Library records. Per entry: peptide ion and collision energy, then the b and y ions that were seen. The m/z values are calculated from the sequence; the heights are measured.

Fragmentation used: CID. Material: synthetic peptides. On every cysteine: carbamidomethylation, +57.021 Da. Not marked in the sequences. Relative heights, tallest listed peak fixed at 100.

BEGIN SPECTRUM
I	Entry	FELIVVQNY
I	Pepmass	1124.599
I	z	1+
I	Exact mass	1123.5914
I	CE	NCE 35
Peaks
390.202 | 18 b_3; 424.183 | 9 y_3; 503.286 | 11 b_4
523.251 | 18 y_4; 602.355 | 55 b_5; 622.320 | 20 y_5
701.423 | 80 b_6; 735.404 | 10 y_6; 829.482 | 52 b_7
848.488 | 13 y_7; 943.525 | 100 b_8; 977.530 | 3 y_8
END SPECTRUM

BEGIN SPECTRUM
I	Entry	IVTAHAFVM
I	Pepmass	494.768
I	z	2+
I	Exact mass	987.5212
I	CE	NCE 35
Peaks
150.058 | 21 y_1; 213.160 | 18 b_2; 249.127 | 26 y_2
314.207 | 1 b_3; 370.708 | 5 b_7²⁺; 388.692 | 1 y_7²⁺
396.195 | 2 y_3; 420.242 | 30 b_8²⁺; 467.232 | 4 y_4
522.303 | 3 b_5; 593.341 | 3 b_6; 604.291 | 2 y_5
675.328 | 3 y_6; 740.409 | 53 b_7; 776.376 | 65 y_7
839.477 | 100 b_8; 875.444 | 3 y_8
END SPECTRUM

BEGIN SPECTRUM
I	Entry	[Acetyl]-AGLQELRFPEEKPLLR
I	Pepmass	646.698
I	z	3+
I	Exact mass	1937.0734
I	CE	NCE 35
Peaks
284.160 | 9 b_3; 288.203 | 2 y_2; 313.721 | 3 y_5²⁺
378.242 | 5 y_6²⁺; 401.287 | 3 y_3; 405.727 | 4 b_7²⁺
412.219 | 4 b_4; 442.764 | 3 y_7²⁺; 491.290 | 11 y_8²⁺
498.340 | 44 y_4; 527.788 | 7 b_9²⁺; 541.262 | 10 b_5
564.824 | 10 y_9²⁺; 592.309 | 6 b_10²⁺; 626.435 | 29 y_5
654.346 | 1 b_6; 656.830 | 2 b_11²⁺; 699.417 | 50 y_11²⁺
720.878 | 4 b_12²⁺; 755.477 | 15 y_6; 763.938 | 61 y_12²⁺
769.404 | 5 b_13²⁺; 810.447 | 15 b_7; 825.946 | 3 b_14²⁺
827.967 | 100 y_13²⁺; 882.488 | 7 b_15²⁺; 884.520 | 11 y_7
913.020 | 13 y_15²⁺; 957.515 | 13 b_8; 981.573 | 7 y_8
1128.641 | 2 y_9; 1183.611 | 6 b_10; 1312.653 | 3 b_11
END SPECTRUM

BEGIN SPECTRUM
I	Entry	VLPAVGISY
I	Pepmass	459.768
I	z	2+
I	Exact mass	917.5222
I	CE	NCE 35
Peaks
182.081 | 12 y_1; 213.160 | 7 b_2; 269.113 | 36 y_2
310.213 | 2 b_3; 381.250 | 7 b_4; 382.197 | 6 y_3
439.219 | 77 y_4; 480.318 | 100 b_5; 537.340 | 7 b_6
538.287 | 12 y_5; 609.324 | 1 y_6; 650.424 | 48 b_7
706.377 | 14 y_7; 737.456 | 19 b_8
END SPECTRUM

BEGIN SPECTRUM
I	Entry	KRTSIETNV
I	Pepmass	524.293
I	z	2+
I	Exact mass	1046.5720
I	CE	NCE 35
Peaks
232.129 | 12 y_2; 285.203 | 5 b_2; 333.177 | 11 y_3
358.208 | 3 b_6²⁺; 386.251 | 2 b_3; 408.732 | 14 b_7²⁺
462.219 | 4 y_4; 465.754 | 100 b_8²⁺; 473.283 | 2 b_4
586.367 | 21 b_5; 715.410 | 49 b_6; 763.383 | 2 y_7
816.457 | 15 b_7; 919.484 | 6 y_8; 930.500 | 3 b_8
END SPECTRUM

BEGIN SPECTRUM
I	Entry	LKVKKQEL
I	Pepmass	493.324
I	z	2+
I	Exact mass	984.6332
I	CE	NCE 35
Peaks
242.186 | 24 b_2; 323.200 | 5 y_5²⁺; 341.255 | 12 b_3
363.255 | 4 b_6²⁺; 372.734 | 6 y_6²⁺; 389.203 | 3 y_3
427.777 | 61 b_7²⁺; 436.782 | 100 y_7²⁺; 469.350 | 10 b_4
517.298 | 17 y_4; 597.445 | 7 b_5; 645.393 | 22 y_5
725.503 | 5 b_6; 744.461 | 84 y_6; 854.546 | 1 b_7
872.556 | 2 y_7
END SPECTRUM

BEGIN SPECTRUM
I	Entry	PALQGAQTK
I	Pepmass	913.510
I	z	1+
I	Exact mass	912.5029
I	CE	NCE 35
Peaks
282.181 | 3 b_3; 376.219 | 8 y_3; 410.240 | 29 b_4
447.256 | 17 y_4; 467.261 | 4 b_5; 504.278 | 50 y_5
538.298 | 49 b_6; 632.336 | 25 y_6; 666.357 | 100 b_7
745.420 | 69 y_7; 767.405 | 68 b_8; 816.457 | 18 y_8
END SPECTRUM

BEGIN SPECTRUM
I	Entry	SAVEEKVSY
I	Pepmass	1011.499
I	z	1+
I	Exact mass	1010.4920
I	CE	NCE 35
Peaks
387.187 | 3 b_4; 496.277 | 5 y_4; 516.230 | 13 b_5
625.319 | 5 y_5; 644.325 | 16 b_6; 743.393 | 100 b_7
754.362 | 3 y_6; 830.425 | 38 b_8; 853.430 | 2 y_7
END SPECTRUM

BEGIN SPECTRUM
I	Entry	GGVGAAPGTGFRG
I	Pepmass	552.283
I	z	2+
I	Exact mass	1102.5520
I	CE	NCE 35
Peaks
271.140 | 2 b_4; 342.177 | 9 b_5; 346.180 | 4 y_7²⁺
381.698 | 2 y_8²⁺; 413.214 | 45 b_6; 436.230 | 4 y_4
445.728 | 4 y_10²⁺; 495.262 | 6 y_11²⁺; 510.267 | 2 b_7
514.767 | 6 b_12²⁺; 523.773 | 1 y_12²⁺; 537.278 | 3 y_5
594.299 | 2 y_6; 668.336 | 3 b_9; 691.352 | 100 y_7
762.389 | 23 y_8; 833.426 | 4 y_9; 872.426 | 1 b_11
890.448 | 7 y_10
END SPECTRUM

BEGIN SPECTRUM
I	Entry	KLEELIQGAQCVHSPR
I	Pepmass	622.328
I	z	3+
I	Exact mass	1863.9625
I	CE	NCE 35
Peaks
242.186 | 4 b_2; 248.635 | 5 y_4²⁺; 272.172 | 9 y_2
298.169 | 2 y_5²⁺; 359.204 | 26 y_3; 371.229 | 4 b_3
378.185 | 4 y_6²⁺; 427.753 | 2 b_7²⁺; 442.214 | 4 y_7²⁺
456.263 | 5 b_8²⁺; 477.732 | 4 y_8²⁺; 491.782 | 5 b_9²⁺
496.263 | 30 y_4; 500.271 | 6 b_4; 506.243 | 19 y_9²⁺
555.811 | 2 b_10²⁺; 570.272 | 13 y_10²⁺; 595.331 | 21 y_5
613.356 | 31 b_5; 626.814 | 5 y_11²⁺; 635.827 | 3 b_11²⁺
683.356 | 11 y_12²⁺; 685.361 | 2 b_12²⁺; 726.440 | 15 b_6
747.878 | 15 y_13²⁺; 753.890 | 11 b_13²⁺; 755.362 | 25 y_6
797.406 | 10 b_14²⁺; 812.399 | 81 y_14²⁺; 845.933 | 2 b_15²⁺
854.498 | 9 b_7; 868.941 | 100 y_15²⁺; 883.420 | 14 y_7
911.520 | 6 b_8; 954.457 | 3 y_8; 982.557 | 9 b_9
1011.479 | 14 y_9; 1110.615 | 2 b_10; 1139.537 | 5 y_10
1270.646 | 1 b_11; 1369.714 | 3 b_12
END SPECTRUM

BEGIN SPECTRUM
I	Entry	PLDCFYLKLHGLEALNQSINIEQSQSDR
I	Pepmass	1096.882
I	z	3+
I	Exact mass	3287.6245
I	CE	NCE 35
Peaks
326.171 | 5 b_3; 360.667 | 1 y_6²⁺; 377.178 | 4 y_3
425.188 | 3 y_7²⁺; 481.731 | 1 y_8²⁺; 486.202 | 5 b_4
505.237 | 6 y_4; 519.260 | 3 b_8²⁺; 538.752 | 3 y_9²⁺
575.802 | 1 b_9²⁺; 592.269 | 18 y_5; 595.294 | 4 y_10²⁺
633.270 | 6 b_5; 638.810 | 4 y_11²⁺; 644.331 | 10 b_10²⁺
672.842 | 3 b_11²⁺; 702.839 | 12 y_12²⁺; 720.327 | 27 y_6
729.384 | 10 b_12²⁺; 759.861 | 2 y_13²⁺; 793.905 | 11 b_13²⁺
796.333 | 15 b_6; 816.403 | 5 y_14²⁺; 829.424 | 31 b_14²⁺
849.370 | 71 y_7; 851.921 | 11 y_15²⁺; 885.966 | 56 b_15²⁺
909.417 | 23 b_7; 916.443 | 8 y_16²⁺; 942.987 | 15 b_16²⁺
962.454 | 31 y_8; 972.985 | 15 y_17²⁺; 1001.495 | 10 y_18²⁺
1007.017 | 100 b_17²⁺; 1037.512 | 13 b_8; 1050.533 | 37 b_18²⁺
1070.025 | 55 y_19²⁺; 1076.497 | 86 y_9; 1126.567 | 13 y_20²⁺
1150.597 | 14 b_9; 1164.096 | 11 b_20²⁺; 1189.581 | 35 y_10
1190.614 | 40 y_21²⁺; 1220.638 | 60 b_21²⁺; 1247.156 | 8 y_22²⁺
1276.613 | 57 y_11; 1285.160 | 12 b_22²⁺; 1287.655 | 28 b_10
1328.688 | 16 y_23²⁺; 1344.677 | 8 b_11; 1349.189 | 12 b_23²⁺
1392.705 | 12 b_24²⁺; 1402.222 | 6 y_24²⁺; 1404.671 | 20 y_12
1456.734 | 7 b_25²⁺; 1457.761 | 19 b_12; 1482.238 | 5 y_25²⁺
1518.714 | 31 y_13; 1539.751 | 6 y_26²⁺; 1557.764 | 28 b_27²⁺
1586.804 | 7 b_13; 1596.293 | 4 y_27²⁺; 1631.798 | 6 y_14
1657.841 | 4 b_14; 1702.835 | 9 y_15; 1770.925 | 3 b_15
1831.878 | 4 y_16; 1884.968 | 2 b_16
END SPECTRUM

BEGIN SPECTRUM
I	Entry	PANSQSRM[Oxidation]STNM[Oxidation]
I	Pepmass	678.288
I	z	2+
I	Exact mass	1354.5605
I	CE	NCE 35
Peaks
280.096 | 34 y_2; 283.140 | 18 b_3; 370.172 | 26 b_4
371.186 | 4 b_7²⁺; 381.144 | 12 y_3; 386.160 | 1 y_6²⁺
429.676 | 1 y_7²⁺; 444.703 | 3 b_8²⁺; 468.176 | 18 y_4
488.219 | 4 b_9²⁺; 493.705 | 3 y_8²⁺; 498.231 | 21 b_5
537.221 | 12 y_9²⁺; 538.743 | 16 b_10²⁺; 585.263 | 21 b_6
594.243 | 9 y_10²⁺; 595.765 | 93 b_11²⁺; 615.211 | 48 y_5
629.761 | 20 y_11²⁺; 741.364 | 42 b_7; 771.312 | 28 y_6
858.344 | 100 y_7; 888.399 | 51 b_8; 975.431 | 37 b_9
986.403 | 38 y_8; 1073.435 | 43 y_9; 1076.479 | 73 b_10
1190.522 | 20 b_11
END SPECTRUM

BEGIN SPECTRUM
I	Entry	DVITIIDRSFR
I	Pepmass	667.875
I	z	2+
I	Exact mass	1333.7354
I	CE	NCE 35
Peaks
215.103 | 8 b_2; 322.187 | 2 y_2; 328.187 | 5 b_3
397.219 | 2 y_6²⁺; 409.219 | 17 y_3; 429.234 | 9 b_4
453.761 | 3 y_7²⁺; 504.285 | 8 y_8²⁺; 507.285 | 2 b_9²⁺
542.318 | 6 b_5; 560.827 | 12 y_9²⁺; 565.320 | 60 y_4
580.819 | 1 b_10²⁺; 610.362 | 100 y_10²⁺; 655.403 | 4 b_6
680.347 | 2 y_5; 770.429 | 3 b_7; 793.432 | 4 y_6
906.516 | 2 y_7; 926.531 | 3 b_8; 1007.563 | 3 y_8
1013.563 | 2 b_9; 1160.631 | 11 b_10
END SPECTRUM

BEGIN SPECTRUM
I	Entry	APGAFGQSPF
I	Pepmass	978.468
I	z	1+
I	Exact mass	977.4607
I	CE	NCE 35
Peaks
297.156 | 2 b_4; 350.171 | 5 y_3; 444.224 | 21 b_5
478.230 | 1 y_4; 501.246 | 8 b_6; 535.251 | 3 y_5
629.304 | 62 b_7; 682.320 | 31 y_6; 716.336 | 100 b_8
753.357 | 4 y_7; 810.378 | 15 y_8; 813.389 | 20 b_9
907.431 | 19 y_9
END SPECTRUM